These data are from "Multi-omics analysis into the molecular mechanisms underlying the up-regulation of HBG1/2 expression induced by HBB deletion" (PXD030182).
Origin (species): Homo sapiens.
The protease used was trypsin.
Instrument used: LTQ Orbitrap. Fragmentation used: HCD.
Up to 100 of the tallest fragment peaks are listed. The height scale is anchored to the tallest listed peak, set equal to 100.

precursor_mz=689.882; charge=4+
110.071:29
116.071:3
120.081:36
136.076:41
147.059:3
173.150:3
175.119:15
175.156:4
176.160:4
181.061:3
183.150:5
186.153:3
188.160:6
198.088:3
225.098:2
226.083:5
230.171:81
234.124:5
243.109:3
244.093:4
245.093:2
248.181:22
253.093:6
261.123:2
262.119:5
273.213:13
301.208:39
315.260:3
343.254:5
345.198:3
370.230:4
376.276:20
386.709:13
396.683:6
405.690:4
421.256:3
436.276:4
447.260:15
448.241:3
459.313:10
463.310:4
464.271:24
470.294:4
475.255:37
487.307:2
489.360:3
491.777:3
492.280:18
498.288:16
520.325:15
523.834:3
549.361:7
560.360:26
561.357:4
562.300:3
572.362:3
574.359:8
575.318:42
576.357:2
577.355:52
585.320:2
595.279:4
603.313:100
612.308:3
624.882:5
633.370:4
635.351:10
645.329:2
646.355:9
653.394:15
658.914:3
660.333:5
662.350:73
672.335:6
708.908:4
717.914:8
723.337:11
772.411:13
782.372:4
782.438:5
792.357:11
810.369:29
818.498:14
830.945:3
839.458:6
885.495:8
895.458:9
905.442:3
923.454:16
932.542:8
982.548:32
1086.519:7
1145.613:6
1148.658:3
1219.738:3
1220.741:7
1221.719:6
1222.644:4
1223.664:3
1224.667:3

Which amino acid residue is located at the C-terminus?
Lysine, K.

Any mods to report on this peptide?
Yes. To be listed: a TMT 6/10/11-plex tag on the N-terminus, a TMT 6/10/11-plex tag on K15 and a TMT 6/10/11-plex tag on K18.

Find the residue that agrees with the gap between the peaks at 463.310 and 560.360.
The difference is 97.050, which corresponds to proline (P), residue mass 97.053.

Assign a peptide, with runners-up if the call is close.
1) (tmt)-AYLLQNFNEEGTTEK(tmt)PSK(tmt)	99%

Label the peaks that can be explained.
120.081 imm. F | 136.076 imm. Y | 230.171 intact tag | 273.213 a1 | 301.208 b1 | 376.276 y1 | 436.276 a2 | 459.313 y4 2+ | 463.310 y2 | 464.271 b2 | 523.834 y5 2+ | 549.361 a3 | 560.360 y3 | 574.359 y6 2+ | 577.355 b3 | 624.882 y7 2+ | 653.394 y8 2+ | 708.908 y9-H2O 2+ | 717.914 y9 2+ | 782.438 y10 2+ | 818.498 b5 | 830.945 y11-NH3 2+ | 839.458 y11 2+ | 932.542 b6

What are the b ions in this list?
b1, b2, b3, b5 and b6.